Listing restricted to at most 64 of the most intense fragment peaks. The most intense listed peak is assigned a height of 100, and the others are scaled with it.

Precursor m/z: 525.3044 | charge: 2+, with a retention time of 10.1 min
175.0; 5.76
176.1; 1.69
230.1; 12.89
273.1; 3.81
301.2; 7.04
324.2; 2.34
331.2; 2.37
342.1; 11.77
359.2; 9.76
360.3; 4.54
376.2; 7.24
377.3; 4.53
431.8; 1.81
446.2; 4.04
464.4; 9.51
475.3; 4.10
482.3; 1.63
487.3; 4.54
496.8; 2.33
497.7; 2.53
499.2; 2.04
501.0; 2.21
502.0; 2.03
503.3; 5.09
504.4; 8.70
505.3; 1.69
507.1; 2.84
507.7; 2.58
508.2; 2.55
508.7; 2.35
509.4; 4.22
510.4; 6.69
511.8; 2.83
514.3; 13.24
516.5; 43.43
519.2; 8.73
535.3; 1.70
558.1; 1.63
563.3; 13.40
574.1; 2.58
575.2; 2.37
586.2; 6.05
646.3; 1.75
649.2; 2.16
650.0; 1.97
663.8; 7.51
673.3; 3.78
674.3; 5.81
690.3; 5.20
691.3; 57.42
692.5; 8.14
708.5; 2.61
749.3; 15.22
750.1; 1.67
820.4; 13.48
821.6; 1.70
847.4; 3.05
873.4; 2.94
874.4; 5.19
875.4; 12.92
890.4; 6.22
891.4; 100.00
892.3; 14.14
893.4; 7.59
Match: [TMT6plex]-AYVQPSR
ID confidence: 0.95
Also possible: nothing close
Modifications: a TMT 6/10/11-plex tag on the N-terminus | Elemental formula: C44[13C]4H77N12[15N]O13 | Precursor error: +7.1 ppm | Matched intensity: 42% | Taxon: Escherichia coli | Termini: one end was not made by the enzyme | Residues whose order the peaks leave open: P5-S6
Assignments:
175.0 → y1
359.2 → y3
487.3 → y4
586.2 → y5
749.3 → y6
301.2 → b1
563.3 → b3
691.3 → b4
875.4 → b6
342.1 → y3-NH3
446.2 → b2-H2O
673.3 → b4-H2O
674.3 → b4-NH3
273.1 → a1
535.3 → a3
847.4 → a6
516.5 → precursor-H2O²⁺
692.5 → b4 M+1

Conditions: Derived from Escherichia coli. DH5-alpha E. coli grown in LB, lysed, trypsin-digested, TMT-labelled and multiplexed with varying carrier proteome and BSA; analysed on Orbitrap Fusion by data-dependent MS2 or SPS-MS3 with real-time search. Protease: trypsin. How were the spectra acquired? On Orbitrap Fusion, using CID. MS2 resolution: low (0.5 m/z tolerance).